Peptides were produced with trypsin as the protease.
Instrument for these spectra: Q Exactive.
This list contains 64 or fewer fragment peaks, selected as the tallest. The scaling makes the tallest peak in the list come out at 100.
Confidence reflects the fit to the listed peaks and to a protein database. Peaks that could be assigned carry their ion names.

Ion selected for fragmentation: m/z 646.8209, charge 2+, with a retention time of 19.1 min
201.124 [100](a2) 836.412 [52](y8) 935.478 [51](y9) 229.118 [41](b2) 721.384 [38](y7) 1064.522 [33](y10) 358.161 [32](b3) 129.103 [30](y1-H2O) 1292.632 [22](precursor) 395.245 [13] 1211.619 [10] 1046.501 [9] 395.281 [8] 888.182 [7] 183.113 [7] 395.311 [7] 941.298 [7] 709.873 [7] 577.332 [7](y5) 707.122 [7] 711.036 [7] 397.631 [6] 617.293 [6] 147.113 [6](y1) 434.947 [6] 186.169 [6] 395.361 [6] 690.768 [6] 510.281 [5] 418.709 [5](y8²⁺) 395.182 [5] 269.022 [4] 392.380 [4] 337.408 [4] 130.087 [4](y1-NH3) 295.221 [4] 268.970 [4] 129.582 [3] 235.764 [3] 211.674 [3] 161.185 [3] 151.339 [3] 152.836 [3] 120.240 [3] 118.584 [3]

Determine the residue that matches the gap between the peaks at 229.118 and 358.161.
Spacing 129.043 -> glutamate (E), residue mass 129.043.

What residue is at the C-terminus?
Lysine, written K.

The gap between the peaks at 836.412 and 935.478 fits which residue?
Gap of 99.066 observed, consistent with residue mass 99.068 for valine (V).

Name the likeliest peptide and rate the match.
{"DIEVDGSSSQKK": 0.99}

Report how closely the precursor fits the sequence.
The calculated m/z comes out at 646.8201, for an error of +1.3 ppm.